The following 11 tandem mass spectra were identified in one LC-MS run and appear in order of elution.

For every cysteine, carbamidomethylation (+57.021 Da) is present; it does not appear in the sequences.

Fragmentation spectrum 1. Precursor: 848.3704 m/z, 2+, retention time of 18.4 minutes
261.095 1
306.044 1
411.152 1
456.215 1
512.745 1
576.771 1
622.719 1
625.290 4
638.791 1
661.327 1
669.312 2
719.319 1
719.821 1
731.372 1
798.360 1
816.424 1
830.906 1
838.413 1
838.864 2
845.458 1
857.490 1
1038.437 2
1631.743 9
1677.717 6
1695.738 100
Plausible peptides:
#1 EETSPEDIHGM[+15.9949]HAAR, 90%
Modifications: oxidation on M11
Measured neutral mass: 1694.726 Da
Interpreted peaks: [(576.771, "y10^2"), (625.290, "y11^2"), (719.319, "y13^2"), (719.821, "y13^2+i"), (731.372, "y7-CH4SO"), (1038.437, "b9"), (1695.738, "p")]

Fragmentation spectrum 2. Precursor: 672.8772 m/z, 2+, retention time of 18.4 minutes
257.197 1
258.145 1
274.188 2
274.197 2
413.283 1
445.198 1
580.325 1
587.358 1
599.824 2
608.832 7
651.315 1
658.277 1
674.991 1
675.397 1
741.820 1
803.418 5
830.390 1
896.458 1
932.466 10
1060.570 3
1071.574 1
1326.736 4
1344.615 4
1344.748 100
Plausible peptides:
#1 KGVKEESALEVR, 99%
Modifications: none
Measured neutral mass: 1343.740 Da
Interpreted peaks: [(257.197, "a3"), (274.188, "y2"), (413.283, "b4"), (580.325, "y10^2"), (587.358, "y5"), (599.824, "y11-H2O^2"), (608.832, "y11^2"), (803.418, "y7"), (932.466, "y8"), (1060.570, "y9"), (1071.574, "b10"), (1344.748, "p")]

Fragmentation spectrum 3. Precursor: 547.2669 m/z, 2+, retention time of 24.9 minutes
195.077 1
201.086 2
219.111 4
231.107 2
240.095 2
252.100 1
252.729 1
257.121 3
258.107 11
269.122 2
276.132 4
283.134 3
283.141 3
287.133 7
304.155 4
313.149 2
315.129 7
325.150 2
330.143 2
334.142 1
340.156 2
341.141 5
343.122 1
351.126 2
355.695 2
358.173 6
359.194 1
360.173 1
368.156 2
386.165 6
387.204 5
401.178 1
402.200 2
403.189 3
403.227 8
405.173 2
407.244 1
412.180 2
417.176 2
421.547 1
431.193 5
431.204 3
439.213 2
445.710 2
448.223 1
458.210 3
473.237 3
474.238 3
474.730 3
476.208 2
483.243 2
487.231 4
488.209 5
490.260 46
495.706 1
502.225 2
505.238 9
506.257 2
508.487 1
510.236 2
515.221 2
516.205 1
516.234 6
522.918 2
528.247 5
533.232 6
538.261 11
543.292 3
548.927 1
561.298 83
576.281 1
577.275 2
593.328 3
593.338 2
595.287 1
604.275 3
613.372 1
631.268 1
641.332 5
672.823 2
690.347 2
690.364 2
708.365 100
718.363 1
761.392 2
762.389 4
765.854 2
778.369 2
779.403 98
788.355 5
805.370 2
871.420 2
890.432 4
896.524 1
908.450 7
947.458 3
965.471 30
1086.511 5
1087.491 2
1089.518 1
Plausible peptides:
#1 GAGEAFASVER, 99%
Modifications: none
Measured neutral mass: 1092.519 Da
Interpreted peaks: [(201.086, "internal-EA"), (219.111, "internal-AF"), (258.107, "internal-AGE"), (287.133, "y2-NH3"), (315.129, "b4"), (358.173, "a5"), (368.156, "b5-H2O"), (386.165, "b5"), (403.227, "y3"), (405.173, "internal-GEAF"), (473.237, "y4-NH3"), (474.238, "y9-H2O^2"), (474.730, "y9-NH3^2"), (483.243, "y9^2"), (490.260, "y4"), (505.238, "a6"), (510.236, "y10-NH3^2"), (515.221, "b6-H2O"), (533.232, "b6"), (538.261, "p-H2O^2"), (543.292, "y5-H2O"), (561.298, "y5"), (604.275, "b7"), (690.364, "y6-H2O"), (708.365, "y6"), (761.392, "y7-H2O"), (762.389, "y7-NH3"), (779.403, "y7"), (890.432, "y8-H2O"), (908.450, "y8"), (947.458, "y9-H2O"), (965.471, "y9")]

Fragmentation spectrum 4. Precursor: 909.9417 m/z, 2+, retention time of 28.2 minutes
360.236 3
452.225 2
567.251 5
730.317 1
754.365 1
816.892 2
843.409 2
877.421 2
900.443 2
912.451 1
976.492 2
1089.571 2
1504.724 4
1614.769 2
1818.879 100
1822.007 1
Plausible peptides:
#1 SVQHDYIVCLEDGKR, 99%
Modifications: only the fixed ones
Measured neutral mass: 1817.869 Da
Interpreted peaks: [(360.236, "y3"), (452.225, "b4"), (567.251, "b5"), (730.317, "b6"), (816.892, "y13^2"), (843.409, "b7"), (877.421, "y7"), (976.492, "y8"), (1089.571, "y9"), (1504.724, "y12"), (1614.769, "y13-H2O"), (1818.879, "p")]

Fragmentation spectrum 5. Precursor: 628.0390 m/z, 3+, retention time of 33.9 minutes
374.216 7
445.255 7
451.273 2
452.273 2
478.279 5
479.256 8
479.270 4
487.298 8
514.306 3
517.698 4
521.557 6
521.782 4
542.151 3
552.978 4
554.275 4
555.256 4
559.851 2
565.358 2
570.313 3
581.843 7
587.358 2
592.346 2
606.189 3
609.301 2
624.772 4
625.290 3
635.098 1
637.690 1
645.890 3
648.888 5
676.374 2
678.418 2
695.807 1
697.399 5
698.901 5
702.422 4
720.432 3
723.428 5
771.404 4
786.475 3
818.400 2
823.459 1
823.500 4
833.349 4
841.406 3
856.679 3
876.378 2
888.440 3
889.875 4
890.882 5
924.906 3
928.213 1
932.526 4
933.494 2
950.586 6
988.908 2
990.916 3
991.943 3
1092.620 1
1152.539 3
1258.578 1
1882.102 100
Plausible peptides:
#1 LLDHIKPDKVHVLAAGR, 90%
Modifications: none
Measured neutral mass: 1881.095 Da
Interpreted peaks: [(374.216, "y4"), (479.256, "b4"), (487.298, "y5"), (514.306, "y14^3"), (581.843, "y11^2"), (592.346, "b5"), (645.890, "y12^2"), (702.422, "y13^2"), (720.432, "b6"), (723.428, "y7"), (932.526, "b8"), (950.586, "y9"), (1882.102, "p")]

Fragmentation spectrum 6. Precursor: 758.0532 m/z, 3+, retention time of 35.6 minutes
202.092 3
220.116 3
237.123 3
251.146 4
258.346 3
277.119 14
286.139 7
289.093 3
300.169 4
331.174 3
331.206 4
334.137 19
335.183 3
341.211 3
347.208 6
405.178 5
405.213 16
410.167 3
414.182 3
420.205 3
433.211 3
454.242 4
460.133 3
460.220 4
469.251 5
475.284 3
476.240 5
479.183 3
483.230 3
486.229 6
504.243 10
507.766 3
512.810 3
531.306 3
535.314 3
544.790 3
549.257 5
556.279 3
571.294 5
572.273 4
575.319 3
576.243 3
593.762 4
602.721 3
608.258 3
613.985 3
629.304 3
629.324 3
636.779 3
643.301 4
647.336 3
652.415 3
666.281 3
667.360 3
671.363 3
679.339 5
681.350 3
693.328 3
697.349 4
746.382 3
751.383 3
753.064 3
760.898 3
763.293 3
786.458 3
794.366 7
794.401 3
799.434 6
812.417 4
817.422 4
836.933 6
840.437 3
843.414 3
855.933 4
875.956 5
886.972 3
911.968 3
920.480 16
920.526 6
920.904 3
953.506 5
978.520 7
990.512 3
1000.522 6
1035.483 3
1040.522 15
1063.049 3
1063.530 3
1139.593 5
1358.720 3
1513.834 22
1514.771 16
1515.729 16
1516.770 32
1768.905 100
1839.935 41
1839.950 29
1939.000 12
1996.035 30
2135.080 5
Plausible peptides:
#1 FEGVAPGAYAVAVSHDLNGNRK, 90%
Modifications: none
Measured neutral mass: 2271.138 Da
Interpreted peaks: [(277.119, "b2"), (286.139, "internal-EGV"), (334.137, "b3"), (405.213, "a4"), (433.211, "b4"), (460.220, "internal-PGAYA"), (486.229, "b5-H2O"), (504.243, "b5"), (571.294, "y5-NH3"), (875.956, "y17-H2O^2"), (911.968, "y18-NH3^2"), (920.480, "y18^2"), (953.506, "y8"), (1040.522, "y9"), (1063.049, "y21^2"), (1063.530, "b21^2"), (1139.593, "y10"), (1768.905, "y17"), (1839.950, "y18"), (1939.000, "y19"), (1996.035, "y20")]

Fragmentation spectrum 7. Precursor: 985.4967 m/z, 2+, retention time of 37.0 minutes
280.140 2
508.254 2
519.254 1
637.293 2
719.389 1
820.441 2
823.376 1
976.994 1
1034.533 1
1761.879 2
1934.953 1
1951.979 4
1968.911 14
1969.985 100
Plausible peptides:
#1 AHALDEWIDVTKDESLK, 90%
Modifications: none
Measured neutral mass: 1968.979 Da
Interpreted peaks: [(280.140, "b3"), (508.254, "b5"), (637.293, "b6"), (719.389, "y6"), (820.441, "y7"), (823.376, "b7"), (976.994, "p-NH3^2"), (1034.533, "y9"), (1761.879, "y15"), (1969.985, "p")]

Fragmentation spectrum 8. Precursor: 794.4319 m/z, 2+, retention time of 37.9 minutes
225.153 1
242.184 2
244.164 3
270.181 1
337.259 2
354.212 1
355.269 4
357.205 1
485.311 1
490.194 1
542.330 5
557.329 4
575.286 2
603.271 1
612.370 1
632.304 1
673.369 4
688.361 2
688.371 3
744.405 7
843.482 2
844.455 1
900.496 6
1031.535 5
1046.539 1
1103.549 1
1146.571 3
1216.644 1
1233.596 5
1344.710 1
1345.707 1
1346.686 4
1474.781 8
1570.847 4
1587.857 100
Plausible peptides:
#1 LKLSDMGVAMGLQPK, 99%
Modifications: none
Measured neutral mass: 1586.849 Da
Interpreted peaks: [(242.184, "b2"), (244.164, "y2"), (337.259, "b3-H2O"), (354.212, "y3-H2O"), (355.269, "b3"), (485.311, "y4"), (542.330, "y5"), (557.329, "b5"), (673.369, "y6"), (688.371, "b6"), (744.405, "y7"), (843.482, "y8"), (844.455, "b8"), (900.496, "y9"), (1031.535, "y10"), (1046.539, "b10"), (1103.549, "b11"), (1146.571, "y11"), (1216.644, "b12"), (1233.596, "y12"), (1344.710, "b13"), (1345.707, "b13+i"), (1346.686, "y13"), (1474.781, "y14"), (1587.857, "p")]

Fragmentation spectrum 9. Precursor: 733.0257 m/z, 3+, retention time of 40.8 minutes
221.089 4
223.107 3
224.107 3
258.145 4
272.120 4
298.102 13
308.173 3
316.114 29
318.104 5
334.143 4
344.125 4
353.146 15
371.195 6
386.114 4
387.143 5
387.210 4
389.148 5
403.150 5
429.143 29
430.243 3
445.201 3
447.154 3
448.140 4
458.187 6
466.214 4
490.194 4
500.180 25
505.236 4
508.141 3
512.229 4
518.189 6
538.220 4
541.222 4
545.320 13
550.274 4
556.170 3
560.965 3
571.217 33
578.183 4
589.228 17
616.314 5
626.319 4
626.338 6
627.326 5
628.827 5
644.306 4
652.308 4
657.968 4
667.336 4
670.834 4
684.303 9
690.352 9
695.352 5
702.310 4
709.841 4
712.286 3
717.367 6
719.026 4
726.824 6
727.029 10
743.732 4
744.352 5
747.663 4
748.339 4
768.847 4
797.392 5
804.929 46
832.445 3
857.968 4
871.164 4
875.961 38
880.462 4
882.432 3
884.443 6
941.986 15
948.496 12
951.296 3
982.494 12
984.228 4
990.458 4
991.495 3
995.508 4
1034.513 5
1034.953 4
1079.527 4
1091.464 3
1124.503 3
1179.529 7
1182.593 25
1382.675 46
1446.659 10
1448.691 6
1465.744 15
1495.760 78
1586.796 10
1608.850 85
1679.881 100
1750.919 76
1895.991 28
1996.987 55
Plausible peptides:
#1 EADMAALIEASLGAHGDRVDR, 99%
Modifications: none
Measured neutral mass: 2196.055 Da
Interpreted peaks: [(258.145, "internal-SLG"), (298.102, "b3-H2O"), (316.114, "b3"), (389.148, "internal-ADMA"), (429.143, "b4-H2O"), (447.154, "b4"), (466.214, "internal-HGDR"), (490.194, "a5"), (500.180, "b5-H2O"), (518.189, "b5"), (545.320, "y4"), (571.217, "b6-H2O"), (589.228, "b6"), (627.326, "y12^2"), (684.303, "b7-H2O"), (702.310, "b7"), (717.367, "y6"), (727.029, "p-H2O^3"), (797.392, "b8-H2O"), (804.929, "y15^2"), (875.961, "y17^2"), (982.494, "y9"), (1034.513, "y20^2"), (1182.593, "y11"), (1382.675, "y13"), (1495.760, "y14"), (1608.850, "y15"), (1679.881, "y16"), (1750.919, "y17"), (1996.987, "y19")]

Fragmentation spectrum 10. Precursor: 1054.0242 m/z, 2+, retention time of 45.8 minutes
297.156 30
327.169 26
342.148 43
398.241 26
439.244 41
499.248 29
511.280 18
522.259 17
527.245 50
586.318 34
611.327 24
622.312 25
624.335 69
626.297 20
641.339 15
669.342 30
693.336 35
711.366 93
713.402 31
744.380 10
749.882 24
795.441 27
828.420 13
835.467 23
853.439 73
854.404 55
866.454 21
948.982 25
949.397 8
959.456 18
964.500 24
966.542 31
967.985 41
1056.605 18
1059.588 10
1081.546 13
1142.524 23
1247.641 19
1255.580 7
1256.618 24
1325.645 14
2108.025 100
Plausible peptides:
#1 TAPGAELAAAIDATFGGM[+15.9949]DALK, 90%
Modifications: oxidation on M18
Measured neutral mass: 2106.034 Da
Interpreted peaks: [(297.156, "internal-APGA"), (327.169, "b4"), (499.248, "a6"), (527.245, "b6"), (586.318, "y6-CH4SO"), (622.312, "b7-H2O"), (711.366, "b8"), (853.439, "b10"), (854.404, "y8"), (959.456, "y20-NH3^2"), (966.542, "b11"), (967.985, "y20^2"), (1081.546, "b12"), (1325.645, "y13")]

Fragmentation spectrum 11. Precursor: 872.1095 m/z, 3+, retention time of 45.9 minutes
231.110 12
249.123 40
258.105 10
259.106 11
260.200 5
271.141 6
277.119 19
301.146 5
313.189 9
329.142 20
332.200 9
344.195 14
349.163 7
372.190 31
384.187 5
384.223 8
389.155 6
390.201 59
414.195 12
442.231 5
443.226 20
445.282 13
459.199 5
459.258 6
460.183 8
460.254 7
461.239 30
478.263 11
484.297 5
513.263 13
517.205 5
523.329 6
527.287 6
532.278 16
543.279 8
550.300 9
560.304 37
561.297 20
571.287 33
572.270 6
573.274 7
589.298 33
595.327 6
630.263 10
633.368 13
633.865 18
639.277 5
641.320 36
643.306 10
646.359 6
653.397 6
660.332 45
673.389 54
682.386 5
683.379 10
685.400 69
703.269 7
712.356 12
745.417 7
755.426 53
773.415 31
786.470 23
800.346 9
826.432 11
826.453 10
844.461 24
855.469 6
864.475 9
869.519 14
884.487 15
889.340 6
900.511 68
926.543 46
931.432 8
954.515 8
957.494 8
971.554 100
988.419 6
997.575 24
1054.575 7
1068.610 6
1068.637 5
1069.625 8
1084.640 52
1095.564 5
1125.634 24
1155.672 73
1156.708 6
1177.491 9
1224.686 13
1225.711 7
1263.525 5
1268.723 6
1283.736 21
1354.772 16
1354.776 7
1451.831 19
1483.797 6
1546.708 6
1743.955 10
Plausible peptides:
#1 DAAAMGADWVMSAIVGAAGLAPTVAAAR, 99%
Modifications: none
Measured neutral mass: 2613.307 Da
Interpreted peaks: [(258.105, "b3"), (329.142, "b4"), (460.183, "b5"), (517.205, "b6"), (685.400, "y7"), (703.269, "b8"), (869.519, "y9"), (889.340, "b9"), (926.543, "y10"), (988.419, "b10"), (997.575, "y11"), (1068.610, "y12"), (1125.634, "y13"), (1224.686, "y14"), (1546.708, "b16")]

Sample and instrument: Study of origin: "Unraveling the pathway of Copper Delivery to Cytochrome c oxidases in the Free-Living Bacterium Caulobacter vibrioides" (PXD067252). Origin (species): Caulobacter vibrioides NA1000. Experimental condition: strain: NA1000; material: whole cells. Protease: trypsin. The measurements were made on timsTOF Pro.